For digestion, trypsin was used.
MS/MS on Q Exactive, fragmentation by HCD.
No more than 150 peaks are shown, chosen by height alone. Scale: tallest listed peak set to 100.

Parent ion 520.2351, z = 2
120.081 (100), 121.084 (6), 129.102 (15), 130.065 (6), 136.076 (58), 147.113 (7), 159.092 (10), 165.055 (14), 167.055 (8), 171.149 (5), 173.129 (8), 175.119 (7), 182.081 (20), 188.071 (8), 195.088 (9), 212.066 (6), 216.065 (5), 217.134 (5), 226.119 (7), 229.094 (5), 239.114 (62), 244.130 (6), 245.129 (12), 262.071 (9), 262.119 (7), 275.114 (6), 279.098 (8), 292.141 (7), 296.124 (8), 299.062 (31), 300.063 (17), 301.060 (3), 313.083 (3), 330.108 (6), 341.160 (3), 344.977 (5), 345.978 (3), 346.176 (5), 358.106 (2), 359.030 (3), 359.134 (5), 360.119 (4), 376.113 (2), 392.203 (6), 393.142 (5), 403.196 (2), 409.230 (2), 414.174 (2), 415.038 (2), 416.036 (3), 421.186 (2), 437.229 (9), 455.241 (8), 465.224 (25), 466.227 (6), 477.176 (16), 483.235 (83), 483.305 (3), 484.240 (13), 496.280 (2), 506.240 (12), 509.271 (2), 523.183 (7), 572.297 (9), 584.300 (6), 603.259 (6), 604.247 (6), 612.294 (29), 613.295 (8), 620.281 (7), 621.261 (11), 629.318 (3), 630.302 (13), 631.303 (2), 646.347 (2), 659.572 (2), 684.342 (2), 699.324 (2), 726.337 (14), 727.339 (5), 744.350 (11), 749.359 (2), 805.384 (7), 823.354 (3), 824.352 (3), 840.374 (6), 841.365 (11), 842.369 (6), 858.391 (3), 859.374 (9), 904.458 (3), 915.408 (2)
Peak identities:
imm F: 120.081
imm F isotope: 121.084
imm Y: 136.076
y(1): 182.081
int(PF-CO): 217.134
int(NN): 229.094
b(2): 239.114
int(PF): 245.129
int(FN): 262.119
y(2)-NH3: 279.098
y(2): 296.124
int(TPF): 346.176
y(3)-NH3: 393.142
b(7)-NH3^2: 421.186
a(4): 455.241
b(4)-H2O: 465.224
b(4)-H2O isotope: 466.227
b(4): 483.235
b(4) isotope: 484.240
int(PFFN): 506.240
b(5)-H2O: 612.294
b(5)-H2O isotope: 613.295
int(PFFNN): 620.281
b(5): 630.302
b(5) isotope: 631.303
b(6)-H2O: 726.337
b(6)-H2O isotope: 727.339
b(6): 744.350
b(7)-H2O: 840.374
b(7)-NH3: 841.365
b(7)-NH3 isotope: 842.369
b(7): 858.391
Hits: {"HTPFFNNY": "firm"}
Monoisotopic mass: 1038.4559 Da; Precursor error: -0.3 ppm; Cleavages seen: 5 of 7; Termini: one end was not made by the enzyme; Residues whose order the peaks leave open: H1-T2, P3-F4